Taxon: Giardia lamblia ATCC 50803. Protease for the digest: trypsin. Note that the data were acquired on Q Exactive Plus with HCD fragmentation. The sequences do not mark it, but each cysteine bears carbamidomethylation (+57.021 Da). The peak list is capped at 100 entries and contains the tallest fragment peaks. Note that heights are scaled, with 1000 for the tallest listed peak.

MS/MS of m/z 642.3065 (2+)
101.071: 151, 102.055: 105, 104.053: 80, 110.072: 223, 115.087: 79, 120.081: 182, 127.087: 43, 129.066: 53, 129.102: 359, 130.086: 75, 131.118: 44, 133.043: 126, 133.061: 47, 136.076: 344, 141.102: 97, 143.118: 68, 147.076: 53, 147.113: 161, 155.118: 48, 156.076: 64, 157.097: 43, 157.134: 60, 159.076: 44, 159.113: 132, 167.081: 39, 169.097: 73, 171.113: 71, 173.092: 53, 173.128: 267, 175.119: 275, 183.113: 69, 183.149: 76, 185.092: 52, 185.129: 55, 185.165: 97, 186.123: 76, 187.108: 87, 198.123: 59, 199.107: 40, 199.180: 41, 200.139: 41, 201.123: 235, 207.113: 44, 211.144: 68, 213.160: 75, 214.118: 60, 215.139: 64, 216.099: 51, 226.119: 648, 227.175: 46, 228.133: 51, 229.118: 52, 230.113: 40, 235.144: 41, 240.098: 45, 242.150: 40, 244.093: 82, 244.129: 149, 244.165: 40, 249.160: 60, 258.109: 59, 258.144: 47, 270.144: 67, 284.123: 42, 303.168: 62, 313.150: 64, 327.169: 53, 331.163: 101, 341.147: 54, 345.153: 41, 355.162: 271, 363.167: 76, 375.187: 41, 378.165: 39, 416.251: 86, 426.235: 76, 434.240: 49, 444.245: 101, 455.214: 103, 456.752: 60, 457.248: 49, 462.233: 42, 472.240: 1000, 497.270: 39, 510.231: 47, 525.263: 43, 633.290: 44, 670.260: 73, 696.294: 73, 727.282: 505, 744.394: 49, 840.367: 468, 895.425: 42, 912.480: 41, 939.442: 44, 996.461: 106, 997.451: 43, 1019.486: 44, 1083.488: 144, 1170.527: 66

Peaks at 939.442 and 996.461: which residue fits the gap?
The gap amounts to 57.019; the matching residue is glycine (G) at residue mass 57.021.

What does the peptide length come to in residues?
Its length is 12 residues.

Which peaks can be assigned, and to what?
imm(C(cam)) (133.043), imm(Y) (136.076), a2 (173.128), y1 (175.119), b2-H2O (183.113), b2 (201.123), internal SGV-H2O (226.119), internal SGV (244.129), b3-H2O (270.144), b4-H2O (327.169), internal SSGV (331.163), a5 (416.251), b5-H2O (426.235), b5 (444.245), y4 (510.231), y5 (670.260), y6 (727.282), y7 (840.367), y8 (939.442), y9 (996.461), y10 (1083.488), y11 (1170.527)

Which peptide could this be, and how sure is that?
LSSGVIGCGYDR (0.99)

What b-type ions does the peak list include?
b2 and b5.